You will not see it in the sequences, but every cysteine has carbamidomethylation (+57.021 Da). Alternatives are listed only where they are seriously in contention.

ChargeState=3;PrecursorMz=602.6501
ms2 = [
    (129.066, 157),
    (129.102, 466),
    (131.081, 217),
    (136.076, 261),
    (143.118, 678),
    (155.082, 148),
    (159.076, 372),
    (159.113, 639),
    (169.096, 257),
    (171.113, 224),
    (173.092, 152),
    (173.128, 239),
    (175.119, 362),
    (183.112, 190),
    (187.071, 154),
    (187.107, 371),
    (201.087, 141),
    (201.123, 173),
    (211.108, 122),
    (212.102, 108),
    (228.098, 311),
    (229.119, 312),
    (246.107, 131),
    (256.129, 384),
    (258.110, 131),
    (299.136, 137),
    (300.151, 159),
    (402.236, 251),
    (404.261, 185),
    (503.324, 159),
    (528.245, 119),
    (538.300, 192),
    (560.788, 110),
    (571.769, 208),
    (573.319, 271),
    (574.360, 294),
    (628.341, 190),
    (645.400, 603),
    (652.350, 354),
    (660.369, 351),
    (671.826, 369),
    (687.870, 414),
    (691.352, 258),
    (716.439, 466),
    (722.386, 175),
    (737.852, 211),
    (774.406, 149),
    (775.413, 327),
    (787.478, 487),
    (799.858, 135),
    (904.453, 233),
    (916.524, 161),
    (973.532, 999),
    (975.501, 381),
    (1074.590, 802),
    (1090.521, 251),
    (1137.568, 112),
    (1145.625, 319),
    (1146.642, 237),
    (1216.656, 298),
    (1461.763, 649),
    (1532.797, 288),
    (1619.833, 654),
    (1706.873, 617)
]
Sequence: VSSASASAATGEAAAAVTRK
Estimated probability: 99%
Chemical formula: C73H128N24O29
Theoretical neutral mass: 1804.9279 Da
Intensity explained: 70%
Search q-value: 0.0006
Observed mass: 1804.928 Da
Order taken from the database: T18-K20
Peaks accounted for:
  404.261 y3
  503.324 y4
  574.360 y5
  645.400 y6
  716.439 y7
  787.478 y8
  916.524 y9
  973.532 y10
  1074.590 y11
  1145.625 y12
  573.319 y12++
  1216.656 y13
  652.350 y14++
  687.870 y15++
  1461.763 y16
  1532.797 y17
  1619.833 y18
  1706.873 y19
  187.107 b2
  129.102 y1-H2O
  722.386 y16-H2O++
  169.096 b2-H2O
  256.129 b3-H2O
  159.113 a2
  131.081 int. SA-CO
  143.118 int. AV-CO
  155.082 int. AT-H2O
  159.076 int. SA
  171.113 int. AV
  173.092 int. AT
  173.128 int. VT-CO
  183.112 int. VT-H2O
  187.071 int. GE
  201.087 int. EA
  201.123 int. VT
  228.098 int. SSA-H2O
  246.107 int. SSA
  258.110 int. GEA

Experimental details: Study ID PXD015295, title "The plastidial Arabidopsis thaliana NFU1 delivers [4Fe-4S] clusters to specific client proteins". Taxonomy: Arabidopsis thaliana. The peptides result from digestion with trypsin. Instrument | Q Exactive. Fragments with a clear isotope pattern were recalculated as singly charged ions.